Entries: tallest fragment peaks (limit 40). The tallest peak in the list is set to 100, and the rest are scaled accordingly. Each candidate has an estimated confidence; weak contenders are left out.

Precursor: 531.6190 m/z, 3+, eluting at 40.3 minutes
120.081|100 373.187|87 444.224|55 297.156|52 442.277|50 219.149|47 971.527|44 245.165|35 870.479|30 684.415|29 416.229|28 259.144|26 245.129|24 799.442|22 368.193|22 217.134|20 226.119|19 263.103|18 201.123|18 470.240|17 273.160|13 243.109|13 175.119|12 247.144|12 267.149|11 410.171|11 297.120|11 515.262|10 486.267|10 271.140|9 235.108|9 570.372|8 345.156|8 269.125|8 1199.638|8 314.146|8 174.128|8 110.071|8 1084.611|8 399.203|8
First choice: VFFDITADNKPLGR
Match confidence: almost certain, 99%
Calculated mass: 1591.8358 Da
Mass error: -0.4 ppm
Share of listed intensity explained: 45%
Backbone bonds with an ion: 10 of 13
Species: Scylla paramamosain
Measured neutral mass: 1591.835 Da
Assigned peaks:
* 120.081 = imm(F)
* 442.277 = y4
* 219.149 = a2
* 971.527 = y9
* 870.479 = y8
* 684.415 = y6
* 799.442 = y7
* 263.103 = internal-FD
* 175.119 = y1
* 247.144 = b2
* 410.171 = internal-FFD
* 486.267 = y9²⁺
* 235.108 = internal-FD-CO
* 570.372 = y5
* 1199.638 = y11
* 1084.611 = y10

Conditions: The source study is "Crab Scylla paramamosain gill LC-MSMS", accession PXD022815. The sample was sourced from Scylla paramamosain. The enzyme used for digestion was trypsin. Data were collected with HCD fragmentation on Orbitrap Fusion Lumos.